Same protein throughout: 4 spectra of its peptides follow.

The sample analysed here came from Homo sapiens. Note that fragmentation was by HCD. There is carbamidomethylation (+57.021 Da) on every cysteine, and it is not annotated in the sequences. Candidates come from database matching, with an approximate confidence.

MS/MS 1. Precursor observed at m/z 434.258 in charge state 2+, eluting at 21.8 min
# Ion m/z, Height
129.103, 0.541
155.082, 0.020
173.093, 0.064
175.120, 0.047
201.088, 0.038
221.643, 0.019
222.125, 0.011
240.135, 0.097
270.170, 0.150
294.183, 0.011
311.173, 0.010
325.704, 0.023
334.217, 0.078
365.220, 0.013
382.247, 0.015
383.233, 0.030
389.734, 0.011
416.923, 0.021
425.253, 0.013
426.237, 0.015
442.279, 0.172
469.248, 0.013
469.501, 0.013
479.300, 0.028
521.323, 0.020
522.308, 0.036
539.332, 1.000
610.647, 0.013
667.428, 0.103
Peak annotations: y1 (175.120), y4 (442.279), y4 2+ (221.643), y5 (539.332), y5 2+ (270.170), y6 (667.428), y6 2+ (334.217), b2 (201.088), b4 (426.237), y5-NH3 (522.308), y6-NH3 2+ (325.704), y7-H2O 2+ (389.734), b3-H2O (311.173), a2 (173.093), precursor-H2O 2+ (425.253), int(PPV) (294.183), int(PPVA) (365.220)
Ranked matches:
- AEKPPVAR: 0.98

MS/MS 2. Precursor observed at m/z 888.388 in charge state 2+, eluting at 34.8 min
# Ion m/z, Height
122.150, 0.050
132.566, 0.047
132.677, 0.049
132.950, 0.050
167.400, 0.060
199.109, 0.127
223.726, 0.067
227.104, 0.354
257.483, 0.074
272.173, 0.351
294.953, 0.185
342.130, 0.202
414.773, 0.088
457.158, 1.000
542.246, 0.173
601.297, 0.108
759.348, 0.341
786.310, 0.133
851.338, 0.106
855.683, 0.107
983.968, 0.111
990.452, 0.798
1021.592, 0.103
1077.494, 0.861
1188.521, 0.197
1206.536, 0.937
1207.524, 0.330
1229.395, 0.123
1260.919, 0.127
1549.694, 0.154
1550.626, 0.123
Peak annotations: y2 (272.173), y5 (601.297), y8 (990.452), y9 (1077.494), y10 (1206.536), y13 (1549.694), b2 (227.104), b3 (342.130), b4 (457.158), b7 (786.310), y10-H2O (1188.521), a2 (199.109)
Ranked matches:
- PEDDIESPEYAEEPR: 0.99

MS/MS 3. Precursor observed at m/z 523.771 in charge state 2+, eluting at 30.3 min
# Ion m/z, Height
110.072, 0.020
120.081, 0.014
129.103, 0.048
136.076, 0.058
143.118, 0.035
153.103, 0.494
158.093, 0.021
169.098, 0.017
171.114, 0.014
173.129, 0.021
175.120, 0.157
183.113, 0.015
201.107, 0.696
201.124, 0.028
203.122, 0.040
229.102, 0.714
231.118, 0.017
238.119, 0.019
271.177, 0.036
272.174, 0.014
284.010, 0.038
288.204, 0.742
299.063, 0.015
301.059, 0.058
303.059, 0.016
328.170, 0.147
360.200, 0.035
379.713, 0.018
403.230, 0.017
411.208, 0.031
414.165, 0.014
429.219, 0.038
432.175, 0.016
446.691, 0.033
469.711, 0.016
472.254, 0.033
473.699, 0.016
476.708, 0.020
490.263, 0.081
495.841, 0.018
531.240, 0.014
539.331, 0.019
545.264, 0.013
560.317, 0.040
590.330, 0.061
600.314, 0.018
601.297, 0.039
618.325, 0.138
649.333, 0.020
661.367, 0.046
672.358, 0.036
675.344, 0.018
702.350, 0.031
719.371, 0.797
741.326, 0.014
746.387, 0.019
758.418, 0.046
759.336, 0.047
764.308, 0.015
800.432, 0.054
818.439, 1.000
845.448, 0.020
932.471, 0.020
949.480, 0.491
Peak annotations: y1 (175.120), y2 (288.204), y3 (403.230), y4 (490.263), y5 (618.325), y6 (719.371), y7 (818.439), y8 (949.480), b2 (229.102), b3 (328.170), b4 (429.219), b7 (759.336), y1-NH3 (158.093), y2-NH3 (271.177), y4-H2O (472.254), y5-H2O (600.314), y5-NH3 (601.297), y6-NH3 (702.350), y7-H2O (800.432), b4-H2O (411.208), b7-H2O (741.326), a2 (201.107), int(VT-CO) (173.129), int(VT-H2O) (183.113), int(VT) (201.124), int(MV-CO) (203.122), int(MV) (231.118), int(TQSD) (432.175)
Ranked matches:
- PMVTQSDLR: 0.99

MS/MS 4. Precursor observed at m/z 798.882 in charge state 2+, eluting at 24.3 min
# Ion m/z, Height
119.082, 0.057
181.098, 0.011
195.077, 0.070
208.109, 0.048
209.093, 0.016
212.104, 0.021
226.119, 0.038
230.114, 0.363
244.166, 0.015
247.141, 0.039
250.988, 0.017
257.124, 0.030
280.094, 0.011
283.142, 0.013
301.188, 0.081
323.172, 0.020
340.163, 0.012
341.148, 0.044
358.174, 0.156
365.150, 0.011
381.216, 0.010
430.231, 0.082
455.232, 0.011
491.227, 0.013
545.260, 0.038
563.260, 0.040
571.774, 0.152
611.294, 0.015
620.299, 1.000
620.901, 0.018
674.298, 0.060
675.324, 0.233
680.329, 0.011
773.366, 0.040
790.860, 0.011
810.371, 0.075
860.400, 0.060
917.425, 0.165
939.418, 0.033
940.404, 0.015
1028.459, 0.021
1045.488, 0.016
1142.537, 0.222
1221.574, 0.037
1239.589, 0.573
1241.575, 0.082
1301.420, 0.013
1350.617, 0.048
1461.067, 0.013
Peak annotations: y2 (244.166), y3 (301.188), y4 (430.231), y5 (545.260), y6 (674.298), y7 (773.366), y8 (860.400), y9 (917.425), y10 (1045.488), y11 (1142.537), y11 2+ (571.774), y12 (1239.589), y12 2+ (620.299), b2 (230.114), b3 (358.174), b4 (455.232), b6 (680.329), y10-NH3 (1028.459), y11-NH3 2+ (563.260), y12-H2O (1221.574), y12-H2O 2+ (611.294), y13-NH3 (1350.617), y13-H2O 2+ (675.324), b2-H2O (212.104), b3-H2O (340.163), b3-NH3 (341.148), int(QP) (226.119), int(QQ) (257.124), int(PQG) (283.142), int(QPP) (323.172)
Ranked matches:
- TQQPPQGSVEDEGPK: 0.99

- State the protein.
  NHS-like protein 2 (NHSL2, Q5HYW2).

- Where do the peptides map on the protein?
  PMVTQSDLR (821-829), PEDDIESPEYAEEPR (841-855), AEKPPVAR (872-879), TQQPPQGSVEDEGPK (963-977).

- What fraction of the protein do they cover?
  They cover 4% of the protein, 47 of its 1225 residues.